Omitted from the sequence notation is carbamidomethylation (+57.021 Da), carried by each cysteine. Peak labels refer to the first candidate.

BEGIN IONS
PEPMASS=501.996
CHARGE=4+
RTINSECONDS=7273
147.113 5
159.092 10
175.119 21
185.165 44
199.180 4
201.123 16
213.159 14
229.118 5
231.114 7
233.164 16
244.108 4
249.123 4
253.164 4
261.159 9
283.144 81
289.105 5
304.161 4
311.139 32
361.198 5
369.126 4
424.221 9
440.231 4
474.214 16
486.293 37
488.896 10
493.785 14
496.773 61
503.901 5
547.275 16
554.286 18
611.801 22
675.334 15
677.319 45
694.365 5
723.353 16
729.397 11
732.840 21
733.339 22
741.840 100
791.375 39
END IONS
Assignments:
mz,ion
175.119,y1 +R
723.353,y6
440.231,y7²⁺ +R
496.773,y8²⁺ +L
554.286,y9²⁺ +D
611.801,y10²⁺ +D
677.319,y11²⁺ +M
741.840,y12²⁺ +E
791.375,y13²⁺ +V
311.139,b2 +YF
424.221,b3 +L
732.840,y12-H2O²⁺
283.144,a2
185.165,internal LV-CO
201.123,internal VE-CO
213.159,internal LV
229.118,internal VE
233.164,internal FL-CO
261.159,internal FL
733.339,y12-H2O²⁺ 13C
Putative IDs:
* YFLVEMDDLRPENHAR (prob. 99%)
Molecular formula: C88H133N25O27S | Calculated monoisotopic mass: 2003.9523 Da | Share of listed intensity explained: 76% | Bond coverage: 10 of 15 | Source protein: Scm-like with four MBT domains protein 1 (SFMBT1, Q9UHJ3)

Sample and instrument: The sample analysed here came from Homo sapiens. Cleavage enzyme: trypsin. The spectra were recorded with HCD fragmentation.